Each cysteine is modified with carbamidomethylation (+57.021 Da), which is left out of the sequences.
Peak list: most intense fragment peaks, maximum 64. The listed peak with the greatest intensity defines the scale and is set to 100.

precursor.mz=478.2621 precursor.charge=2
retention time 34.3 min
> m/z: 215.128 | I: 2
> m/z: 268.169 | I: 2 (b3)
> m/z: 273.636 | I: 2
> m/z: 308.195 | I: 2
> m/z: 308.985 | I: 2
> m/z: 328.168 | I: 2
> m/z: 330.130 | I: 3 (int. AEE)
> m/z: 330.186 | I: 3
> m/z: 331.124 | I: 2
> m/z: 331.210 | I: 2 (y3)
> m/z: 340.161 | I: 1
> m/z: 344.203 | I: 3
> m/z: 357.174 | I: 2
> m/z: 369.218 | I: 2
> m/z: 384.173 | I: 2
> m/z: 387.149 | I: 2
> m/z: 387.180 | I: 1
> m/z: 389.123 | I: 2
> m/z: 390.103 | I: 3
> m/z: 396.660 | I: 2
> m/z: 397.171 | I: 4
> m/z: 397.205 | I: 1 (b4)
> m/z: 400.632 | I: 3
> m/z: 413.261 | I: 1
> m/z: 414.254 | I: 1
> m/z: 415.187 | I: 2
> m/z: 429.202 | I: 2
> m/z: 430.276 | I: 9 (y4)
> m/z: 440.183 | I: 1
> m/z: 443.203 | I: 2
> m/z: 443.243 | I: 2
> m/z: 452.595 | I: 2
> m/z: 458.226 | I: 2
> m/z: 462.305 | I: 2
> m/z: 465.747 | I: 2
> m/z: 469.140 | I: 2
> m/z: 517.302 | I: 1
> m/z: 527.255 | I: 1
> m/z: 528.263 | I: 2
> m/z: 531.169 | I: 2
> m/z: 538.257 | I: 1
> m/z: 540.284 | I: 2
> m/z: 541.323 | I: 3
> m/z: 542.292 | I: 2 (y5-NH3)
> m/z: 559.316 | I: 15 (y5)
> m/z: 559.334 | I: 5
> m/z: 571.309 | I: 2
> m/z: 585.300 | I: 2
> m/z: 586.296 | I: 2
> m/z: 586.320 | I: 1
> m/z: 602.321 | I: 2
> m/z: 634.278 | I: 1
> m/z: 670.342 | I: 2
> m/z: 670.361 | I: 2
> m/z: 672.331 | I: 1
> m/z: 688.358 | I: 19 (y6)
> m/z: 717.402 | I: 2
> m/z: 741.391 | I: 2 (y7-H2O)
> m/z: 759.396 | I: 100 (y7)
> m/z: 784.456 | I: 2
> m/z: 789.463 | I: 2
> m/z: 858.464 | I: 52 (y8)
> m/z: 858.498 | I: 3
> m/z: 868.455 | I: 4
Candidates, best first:
1) PVAEEVGVR 0.99
PTMs: none; Precursor error: -4.0 ppm; Share of listed intensity explained: 66%; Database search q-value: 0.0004; Taxon: Escherichia coli; Neutral mass: 954.510 Da; Cleavage: one end was not made by the enzyme

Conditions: Species listed for the study: Saccharomyces cerevisiae and Escherichia coli str. K-12 substr. W3110. Conditions of this sample: extract: newly synthesised protein eluate (amino acid-blocked streptavidin beads). The protease used was trypsin. What were the spectra measured on? Bruker Daltonics timsTOF series.